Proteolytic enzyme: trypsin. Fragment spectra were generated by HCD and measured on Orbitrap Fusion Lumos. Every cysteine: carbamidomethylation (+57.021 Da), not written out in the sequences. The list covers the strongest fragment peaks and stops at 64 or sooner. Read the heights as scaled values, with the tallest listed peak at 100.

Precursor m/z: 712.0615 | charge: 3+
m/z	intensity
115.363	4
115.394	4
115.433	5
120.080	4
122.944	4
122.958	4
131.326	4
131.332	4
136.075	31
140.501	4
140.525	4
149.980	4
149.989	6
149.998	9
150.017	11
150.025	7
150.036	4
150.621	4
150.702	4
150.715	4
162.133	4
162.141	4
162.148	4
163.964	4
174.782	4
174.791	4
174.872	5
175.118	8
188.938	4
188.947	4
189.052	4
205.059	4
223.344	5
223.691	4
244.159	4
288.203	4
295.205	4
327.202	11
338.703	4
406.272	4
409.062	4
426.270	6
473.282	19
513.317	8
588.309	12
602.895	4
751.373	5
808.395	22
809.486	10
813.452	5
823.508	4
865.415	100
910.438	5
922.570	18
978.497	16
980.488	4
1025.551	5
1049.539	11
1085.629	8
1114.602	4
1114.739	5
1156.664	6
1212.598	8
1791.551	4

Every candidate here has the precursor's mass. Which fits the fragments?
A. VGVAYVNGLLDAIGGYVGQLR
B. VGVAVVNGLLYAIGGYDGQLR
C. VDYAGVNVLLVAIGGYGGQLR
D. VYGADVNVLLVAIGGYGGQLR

Which one? B, VGVAVVNGLLYAIGGYDGQLR.

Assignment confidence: confident
Fragment matches:
865.415,y8
136.075,imm(Y)
808.395,y7
473.282,y4
922.570,b10
978.497,y9
588.309,y5
1049.539,y10
327.202,b4
809.486,b9
1212.598,y11
175.118,y1
1085.629,b11
1156.664,b12
426.270,b5
751.373,y6
288.203,y2